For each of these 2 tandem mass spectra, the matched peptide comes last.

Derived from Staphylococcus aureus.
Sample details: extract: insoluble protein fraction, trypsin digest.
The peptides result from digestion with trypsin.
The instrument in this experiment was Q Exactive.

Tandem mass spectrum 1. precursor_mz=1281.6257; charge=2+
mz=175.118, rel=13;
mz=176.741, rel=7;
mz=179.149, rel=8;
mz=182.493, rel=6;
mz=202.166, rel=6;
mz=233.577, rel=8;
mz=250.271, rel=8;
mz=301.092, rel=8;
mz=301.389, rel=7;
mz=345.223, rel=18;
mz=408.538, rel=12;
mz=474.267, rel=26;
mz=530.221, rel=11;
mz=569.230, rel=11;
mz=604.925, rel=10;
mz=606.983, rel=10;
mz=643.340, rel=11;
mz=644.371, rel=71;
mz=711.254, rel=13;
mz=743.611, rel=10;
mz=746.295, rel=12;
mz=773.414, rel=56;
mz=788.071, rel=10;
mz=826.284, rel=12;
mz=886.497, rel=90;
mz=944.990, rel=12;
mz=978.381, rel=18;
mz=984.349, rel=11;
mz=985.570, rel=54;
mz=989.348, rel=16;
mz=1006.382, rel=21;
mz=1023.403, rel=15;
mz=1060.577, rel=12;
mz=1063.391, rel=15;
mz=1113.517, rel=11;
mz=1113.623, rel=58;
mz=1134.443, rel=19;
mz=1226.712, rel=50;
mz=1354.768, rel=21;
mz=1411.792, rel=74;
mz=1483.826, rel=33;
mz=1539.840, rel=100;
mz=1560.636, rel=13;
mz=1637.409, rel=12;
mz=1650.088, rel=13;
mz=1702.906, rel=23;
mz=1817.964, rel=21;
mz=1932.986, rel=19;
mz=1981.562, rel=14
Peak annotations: 175.12 y1, 345.22 y3, 474.27 y4, 530.22 b5, 644.37 y6, 746.30 b7, 773.41 y7, 886.50 y8, 985.57 y9, 1006.38 b9-NH3, 1023.40 b9, 1063.39 b10-NH3, 1113.62 y10, 1134.44 b11-NH3, 1226.71 y11, 1354.77 y12, 1411.79 y13, 1539.84 y15, 1560.64 b15-NH3, 1702.91 y16
Sequence: SDVNNTDNYGAGQIQVLEGLEAVR
Match confidence: 99%
Also possible: none found
Molecular formula: C107H172N32O41
Calculated monoisotopic mass: 2561.2358 Da
Precursor mass error: +0.4 ppm
Specificity: one end was not made by the enzyme
Order taken from the database: S1-N5, T6-D7, G10-A11, G19-L20, A22-V23

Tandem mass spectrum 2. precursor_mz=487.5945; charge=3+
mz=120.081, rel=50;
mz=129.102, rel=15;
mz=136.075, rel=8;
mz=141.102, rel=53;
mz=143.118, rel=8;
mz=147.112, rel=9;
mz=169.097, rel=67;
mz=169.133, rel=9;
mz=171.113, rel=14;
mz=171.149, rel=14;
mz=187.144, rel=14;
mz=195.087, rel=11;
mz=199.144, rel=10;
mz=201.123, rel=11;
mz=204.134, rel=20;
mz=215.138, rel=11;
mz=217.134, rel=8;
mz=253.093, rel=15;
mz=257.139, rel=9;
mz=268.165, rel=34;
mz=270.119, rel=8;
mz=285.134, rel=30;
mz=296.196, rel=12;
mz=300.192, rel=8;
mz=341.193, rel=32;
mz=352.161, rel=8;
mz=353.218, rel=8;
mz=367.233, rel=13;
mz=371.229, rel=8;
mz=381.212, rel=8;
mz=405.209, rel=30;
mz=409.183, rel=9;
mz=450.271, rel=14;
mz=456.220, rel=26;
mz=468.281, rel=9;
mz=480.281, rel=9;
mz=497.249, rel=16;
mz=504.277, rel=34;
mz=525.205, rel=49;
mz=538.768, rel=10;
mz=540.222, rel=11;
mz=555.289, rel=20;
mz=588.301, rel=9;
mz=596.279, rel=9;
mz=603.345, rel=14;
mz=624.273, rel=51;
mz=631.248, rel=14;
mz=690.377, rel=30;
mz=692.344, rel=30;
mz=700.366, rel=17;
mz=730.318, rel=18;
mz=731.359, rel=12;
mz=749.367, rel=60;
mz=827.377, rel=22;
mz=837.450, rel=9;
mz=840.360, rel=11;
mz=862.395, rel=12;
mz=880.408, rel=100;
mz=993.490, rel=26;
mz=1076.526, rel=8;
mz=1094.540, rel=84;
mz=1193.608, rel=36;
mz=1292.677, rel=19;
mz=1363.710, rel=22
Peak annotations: 129.10 y1-H2O, 141.10 a2, 143.12 internal AV-CO, 147.11 y1, 169.10 b2, 171.11 internal AV, 171.15 internal VV-CO, 187.14 internal TI-CO, 195.09 internal GH, 199.14 internal VV, 201.12 internal VT, 204.13 y2, 215.14 internal TI, 253.09 internal DH, 268.17 b3, 300.19 internal VVT, 341.19 y3, 352.16 internal HVD, 367.23 b4, 371.23 internal AVVT, 409.18 internal GHVD, 450.27 b5-H2O, 456.22 y4, 468.28 b5, 497.25 y9++, 538.77 y10-H2O++, 555.29 y5, 588.30 y11-H2O++, 692.34 y6, 731.36 y7-H2O, 749.37 y7, 862.40 y8-H2O, 880.41 y8, 993.49 y9, 1076.53 y10-H2O, 1094.54 y10, 1193.61 y11, 1292.68 y12, 1363.71 y13
Sequence: PAVVTIMGHVDHGK
Match confidence: 99%
Also possible: none found
Molecular formula: C64H105N19O18S
Calculated monoisotopic mass: 1459.7606 Da
Precursor mass error: +0.8 ppm
From protein: Translation initiation factor IF-2 (infB, P65133)
Protein positions: 209-222
Order taken from the database: none